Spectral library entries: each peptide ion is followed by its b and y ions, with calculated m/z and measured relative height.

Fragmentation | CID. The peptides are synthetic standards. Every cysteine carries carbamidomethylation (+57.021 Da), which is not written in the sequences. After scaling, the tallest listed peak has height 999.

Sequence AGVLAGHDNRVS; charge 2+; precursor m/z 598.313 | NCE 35
mz:228.134 int:120 b3
mz:341.218 int:80 b4
mz:361.219 int:30 y3
mz:364.178 int:70 y6++
mz:392.688 int:90 y7++
mz:412.255 int:90 b5
mz:418.206 int:20 b9++
mz:428.207 int:180 y8++
mz:469.277 int:50 b6
mz:475.262 int:549 y4
mz:484.749 int:509 y9++
mz:496.257 int:539 b10++
mz:534.283 int:150 y10++
mz:545.791 int:849 b11++
mz:562.794 int:70 y11++
mz:590.289 int:150 y5
mz:606.336 int:50 b7
mz:721.363 int:360 b8
mz:727.348 int:290 y6
mz:784.370 int:999 y7
mz:835.406 int:20 b9
mz:855.407 int:579 y8
mz:968.491 int:90 y9

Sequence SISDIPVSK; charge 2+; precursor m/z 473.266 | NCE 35
mz:201.123 int:240 b2
mz:288.155 int:20 b3
mz:373.208 int:20 y7++
mz:403.182 int:10 b4
mz:430.266 int:90 y4
mz:516.266 int:40 b5
mz:543.350 int:30 y5
mz:658.377 int:40 y6
mz:745.409 int:999 y7

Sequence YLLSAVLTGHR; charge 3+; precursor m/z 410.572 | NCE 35
mz:235.627 int:20 y4++
mz:277.155 int:260 b2
mz:292.169 int:20 y5++
mz:341.703 int:10 y6++
mz:369.199 int:50 y3
mz:377.222 int:30 y7++
mz:390.239 int:20 b3
mz:420.738 int:110 y8++
mz:470.247 int:60 y4
mz:477.271 int:999 b4
mz:533.822 int:140 y10++
mz:583.331 int:30 y5
mz:647.376 int:20 b6

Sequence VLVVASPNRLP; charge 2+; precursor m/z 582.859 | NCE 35
mz:213.160 int:220 b2
mz:298.679 int:30 y5++
mz:312.228 int:370 b3
mz:385.256 int:20 y3
mz:411.297 int:310 b4
mz:427.248 int:40 y8++
mz:468.785 int:40 b9++
mz:476.782 int:529 y9++
mz:482.334 int:490 b5
mz:499.299 int:20 y4
mz:533.324 int:30 y10++
mz:569.366 int:190 b6
mz:596.352 int:529 y5
mz:666.419 int:10 b7
mz:683.383 int:989 y6
mz:754.421 int:999 y7
mz:780.461 int:20 b8
mz:853.489 int:689 y8
mz:952.557 int:320 y9

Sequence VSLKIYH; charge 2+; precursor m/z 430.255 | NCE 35
mz:156.077 int:300 y1
mz:187.108 int:110 b2
mz:280.663 int:70 y4++
mz:319.140 int:120 y2
mz:337.205 int:370 y5++
mz:352.721 int:20 b6++
mz:380.721 int:999 y6++
mz:541.371 int:70 b5
mz:560.319 int:310 y4
mz:673.403 int:390 y5
mz:704.434 int:270 b6
mz:760.435 int:210 y6

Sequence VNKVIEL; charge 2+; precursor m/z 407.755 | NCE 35
mz:132.102 int:330 y1
mz:214.119 int:190 b2
mz:261.145 int:220 y2
mz:277.687 int:10 b5++
mz:342.214 int:430 b3
mz:358.221 int:30 y6++
mz:374.229 int:140 y3
mz:441.282 int:150 b4
mz:473.297 int:70 y4
mz:554.366 int:649 b5
mz:601.392 int:539 y5
mz:683.409 int:999 b6
mz:715.435 int:360 y6

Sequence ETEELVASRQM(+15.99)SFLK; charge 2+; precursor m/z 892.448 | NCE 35
mz:407.265 int:250 y3
mz:494.297 int:250 y4
mz:602.267 int:125 b5
mz:641.333 int:125 y5
mz:648.361 int:749 y11++
mz:701.335 int:250 b6
mz:712.882 int:999 y12++
mz:762.854 int:624 b13++
mz:769.391 int:125 y6
mz:777.403 int:250 y13++
mz:819.396 int:375 b14++
mz:827.927 int:500 y14++
mz:925.492 int:125 y7
mz:1012.524 int:375 y8
mz:1015.505 int:375 b9
mz:1083.562 int:749 y9
mz:1143.564 int:250 b10
mz:1182.630 int:375 y10
mz:1290.599 int:250 b11
mz:1377.631 int:125 b12
mz:1524.700 int:250 b13
mz:1637.784 int:375 b14

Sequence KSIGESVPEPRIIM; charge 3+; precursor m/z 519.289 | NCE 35
mz:315.194 int:40 y5++
mz:351.195 int:50 b7++
mz:399.721 int:10 b8++
mz:428.241 int:999 y7++
mz:464.243 int:90 b9++
mz:585.813 int:20 y10++
mz:602.314 int:40 b6
mz:629.380 int:100 y5
mz:647.362 int:20 b12++
mz:701.383 int:390 b7
mz:703.904 int:150 b13++
mz:855.476 int:120 y7

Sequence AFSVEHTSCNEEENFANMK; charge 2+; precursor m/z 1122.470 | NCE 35
mz:392.196 int:130 y3
mz:463.233 int:200 y4
mz:534.256 int:20 b5
mz:556.240 int:20 y9++
mz:610.302 int:130 y5
mz:671.315 int:230 b6
mz:724.345 int:310 y6
mz:736.793 int:40 y12++
mz:760.802 int:40 b13++
mz:772.362 int:370 b7
mz:787.317 int:40 y13++
mz:817.823 int:70 b14++
mz:853.387 int:310 y7
mz:855.846 int:579 y14++
mz:859.394 int:140 b8
mz:891.357 int:80 b15++
mz:920.367 int:230 y15++
mz:926.876 int:80 b16++
mz:969.901 int:220 y16++
mz:982.430 int:280 y8
mz:983.897 int:50 b17++
mz:1013.417 int:430 y17++
mz:1019.425 int:140 b9
mz:1049.417 int:430 b18++
mz:1086.952 int:110 y18++
mz:1111.472 int:70 y9
mz:1133.468 int:70 b10
mz:1225.515 int:280 y10
mz:1262.511 int:300 b11
mz:1385.546 int:300 y11
mz:1391.553 int:280 b12
mz:1472.578 int:999 y12
mz:1520.596 int:320 b13
mz:1573.626 int:669 y13
mz:1634.639 int:210 b14
mz:1710.685 int:370 y14
mz:1781.707 int:240 b15
mz:1839.727 int:110 y15
mz:1852.744 int:160 b16
mz:1966.787 int:70 b17

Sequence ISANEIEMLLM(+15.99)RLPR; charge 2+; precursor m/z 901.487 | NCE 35
mz:272.160 int:90 b3
mz:385.256 int:79 y3
mz:386.203 int:45 b4
mz:457.784 int:45 y7++
mz:515.246 int:67 b5
mz:523.304 int:79 y8++
mz:541.357 int:90 y4
mz:587.825 int:56 y9++
mz:628.330 int:56 b6
mz:644.367 int:258 y10++
mz:688.392 int:34 y5
mz:708.889 int:79 y11++
mz:709.363 int:101 b12++
mz:757.373 int:337 b7
mz:765.905 int:999 b13++
mz:801.476 int:146 y6
mz:814.431 int:135 b14++
mz:844.945 int:270 y14++
mz:888.413 int:56 b8
mz:914.560 int:67 y7
mz:1001.497 int:146 b9
mz:1045.601 int:101 y8
mz:1114.581 int:101 b10
mz:1174.644 int:45 y9
mz:1261.617 int:22 b11
mz:1287.728 int:22 y10
mz:1416.770 int:11 y11
mz:1417.718 int:67 b12
mz:1530.802 int:146 b13
mz:1627.855 int:157 b14

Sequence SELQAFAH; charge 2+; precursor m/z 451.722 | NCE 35
mz:156.077 int:929 y1
mz:217.082 int:581 b2
mz:227.114 int:163 y2
mz:287.143 int:23 y5++
mz:330.166 int:232 b3
mz:343.685 int:418 y6++
mz:374.182 int:325 y3
mz:408.206 int:627 y7++
mz:445.219 int:999 y4
mz:458.225 int:46 b4
mz:529.262 int:163 b5
mz:573.278 int:372 y5
mz:676.330 int:93 b6
mz:686.362 int:883 y6
mz:747.367 int:534 b7